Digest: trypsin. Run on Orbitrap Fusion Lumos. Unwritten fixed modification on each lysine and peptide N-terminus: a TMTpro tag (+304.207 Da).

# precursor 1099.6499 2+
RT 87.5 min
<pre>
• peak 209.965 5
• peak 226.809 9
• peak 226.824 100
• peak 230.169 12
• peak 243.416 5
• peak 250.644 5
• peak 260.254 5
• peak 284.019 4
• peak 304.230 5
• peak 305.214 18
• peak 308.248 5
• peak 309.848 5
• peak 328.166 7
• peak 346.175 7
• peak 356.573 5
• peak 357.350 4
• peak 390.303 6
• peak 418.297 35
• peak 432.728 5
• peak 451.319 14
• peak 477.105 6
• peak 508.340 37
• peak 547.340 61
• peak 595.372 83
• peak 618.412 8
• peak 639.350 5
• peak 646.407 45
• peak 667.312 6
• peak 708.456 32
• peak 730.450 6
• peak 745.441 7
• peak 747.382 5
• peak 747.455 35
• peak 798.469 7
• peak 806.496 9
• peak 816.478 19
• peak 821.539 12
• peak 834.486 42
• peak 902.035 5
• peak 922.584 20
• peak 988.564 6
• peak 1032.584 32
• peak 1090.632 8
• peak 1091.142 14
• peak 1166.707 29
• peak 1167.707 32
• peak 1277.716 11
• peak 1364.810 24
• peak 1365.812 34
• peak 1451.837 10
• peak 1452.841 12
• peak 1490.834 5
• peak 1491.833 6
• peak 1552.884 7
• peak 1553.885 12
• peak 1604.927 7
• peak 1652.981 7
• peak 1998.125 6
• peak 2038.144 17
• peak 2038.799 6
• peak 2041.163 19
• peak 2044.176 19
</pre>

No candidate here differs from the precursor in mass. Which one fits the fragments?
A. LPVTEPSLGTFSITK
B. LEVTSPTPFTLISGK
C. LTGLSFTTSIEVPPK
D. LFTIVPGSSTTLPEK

LEVTSPTPFTLISGK, listed as B. Matched b and y ions by option: 2 for A, 17 for B, 3 for C and 2 for D.

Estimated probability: 99%
Matched peaks:
305.214,intact tag
328.166,internal TPF-H2O
346.175,internal TPF
390.303,a1
418.297,b1
451.319,y1
508.340,y2
547.340,b2
595.372,y3
618.412,a3
646.407,b3
708.456,y4
747.455,b4
806.496,a5
816.478,b5-H2O
821.539,y5
834.486,b5
922.584,y6
1032.584,b7
1090.632,p-H2O(2+)
1091.142,p-NH3(2+)
1166.707,y8
1167.707,y8 isotope
1364.810,y10
1365.812,y10 isotope
1451.837,y11
1452.841,y11 isotope
1490.834,b11
1491.833,b11 isotope
1552.884,y12
1553.885,y12 isotope